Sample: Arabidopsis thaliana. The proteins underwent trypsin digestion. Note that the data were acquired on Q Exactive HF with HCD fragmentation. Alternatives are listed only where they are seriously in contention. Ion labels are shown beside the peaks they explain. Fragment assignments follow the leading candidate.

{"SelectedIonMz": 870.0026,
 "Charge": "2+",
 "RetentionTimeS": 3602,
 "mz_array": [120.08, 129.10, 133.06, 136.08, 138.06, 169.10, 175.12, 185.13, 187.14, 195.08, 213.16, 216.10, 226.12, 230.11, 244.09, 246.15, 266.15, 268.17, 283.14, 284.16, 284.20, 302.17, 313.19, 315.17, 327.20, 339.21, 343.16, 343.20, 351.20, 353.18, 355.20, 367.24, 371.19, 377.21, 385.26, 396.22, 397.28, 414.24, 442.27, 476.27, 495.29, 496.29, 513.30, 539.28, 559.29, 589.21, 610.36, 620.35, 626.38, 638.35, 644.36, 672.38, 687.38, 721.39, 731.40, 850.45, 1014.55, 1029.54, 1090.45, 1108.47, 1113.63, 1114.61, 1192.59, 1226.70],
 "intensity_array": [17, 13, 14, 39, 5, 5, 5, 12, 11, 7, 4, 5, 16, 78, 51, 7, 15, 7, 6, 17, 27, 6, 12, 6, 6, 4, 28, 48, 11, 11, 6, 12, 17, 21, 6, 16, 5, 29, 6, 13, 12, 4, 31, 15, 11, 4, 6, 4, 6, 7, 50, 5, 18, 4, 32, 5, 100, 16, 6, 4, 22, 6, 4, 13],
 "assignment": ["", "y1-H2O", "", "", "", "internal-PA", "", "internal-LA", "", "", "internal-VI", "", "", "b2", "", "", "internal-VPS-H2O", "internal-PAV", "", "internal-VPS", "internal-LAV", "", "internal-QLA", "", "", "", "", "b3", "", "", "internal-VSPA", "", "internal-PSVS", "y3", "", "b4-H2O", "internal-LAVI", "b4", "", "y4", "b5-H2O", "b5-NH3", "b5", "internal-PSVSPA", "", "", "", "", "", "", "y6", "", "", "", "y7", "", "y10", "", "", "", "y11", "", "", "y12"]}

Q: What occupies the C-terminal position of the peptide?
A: Lysine, i.e. K.

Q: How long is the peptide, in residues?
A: 17 residues in total.

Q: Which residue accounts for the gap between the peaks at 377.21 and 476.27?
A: Between the peaks lies a gap of 99.06, matching valine (V), for which the residue mass is 99.07.

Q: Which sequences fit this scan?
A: TQLAVIVPSVSPAVTEK (99%)

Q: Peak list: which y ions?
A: y3, y4, y6, y7, y10, y11 and y12.

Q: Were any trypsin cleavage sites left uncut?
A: No missed cleavages.